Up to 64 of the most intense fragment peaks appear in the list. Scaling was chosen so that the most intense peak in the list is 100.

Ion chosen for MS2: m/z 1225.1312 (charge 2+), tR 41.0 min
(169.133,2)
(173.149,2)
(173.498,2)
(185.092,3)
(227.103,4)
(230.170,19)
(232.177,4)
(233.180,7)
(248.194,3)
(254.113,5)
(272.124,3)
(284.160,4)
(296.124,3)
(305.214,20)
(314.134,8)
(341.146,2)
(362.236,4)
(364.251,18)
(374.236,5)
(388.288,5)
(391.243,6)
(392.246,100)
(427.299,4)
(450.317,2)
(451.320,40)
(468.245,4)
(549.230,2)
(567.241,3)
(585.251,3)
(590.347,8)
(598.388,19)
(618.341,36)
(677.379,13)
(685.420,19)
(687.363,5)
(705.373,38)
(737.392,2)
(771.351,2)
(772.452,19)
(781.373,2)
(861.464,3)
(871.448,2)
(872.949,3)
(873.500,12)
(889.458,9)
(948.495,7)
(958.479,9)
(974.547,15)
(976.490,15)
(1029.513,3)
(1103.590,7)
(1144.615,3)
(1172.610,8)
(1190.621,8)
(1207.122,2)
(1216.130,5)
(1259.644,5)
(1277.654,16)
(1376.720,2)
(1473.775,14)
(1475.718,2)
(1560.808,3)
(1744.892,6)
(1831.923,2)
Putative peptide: (+304.21)-SPESPSSPVSSETTSSFK(+304.21)
Reliability: 0.99
Theoretical neutral mass: 2448.2517 Da; Intensity explained: 87%; Bonds covered: 15 of 17; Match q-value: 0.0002; Protein match: A-kinase anchor protein 12 (Akap12, Q5QD51); Location: 268-285; Taxon: Rattus norvegicus
Ions assigned: y1 = 451.320, y2 = 598.388, y3 = 685.420, y4 = 772.452, y5 = 873.500, y6 = 974.547, y7 = 1103.590, y8 = 1190.621, y9 = 1277.654, y10 = 1376.720, y11 = 1473.775, y11^2 = 737.392, y12 = 1560.808, y14 = 1744.892, y14^2 = 872.949, y15 = 1831.923, y17^2 = 1029.513, b1 = 392.246, b3 = 618.341, b4 = 705.373, b6 = 889.458, b7 = 976.490, b9 = 1172.610, b10 = 1259.644, b12 = 1475.718, b4-H2O = 687.363, b6-H2O = 871.448, b7-H2O = 958.479, a1 = 364.251, a3 = 590.347, a4 = 677.379, a6 = 861.464, a7 = 948.495, a9 = 1144.615, precursor-H2O^2 = 1216.130, internal SP = 185.092, internal PE = 227.103, internal SPS-H2O = 254.113, internal SPS = 272.124, internal SPV = 284.160, internal PES-H2O = 296.124, internal PES = 314.134, internal PSSPV = 468.245, internal PESPSS = 585.251, intact tag = 305.214

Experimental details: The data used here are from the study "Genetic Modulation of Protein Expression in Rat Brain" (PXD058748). Origin (species): Rattus norvegicus. Experimental condition: material: whole brain. The protease here was trypsin. Instrument: Orbitrap Fusion; fragmentation: HCD.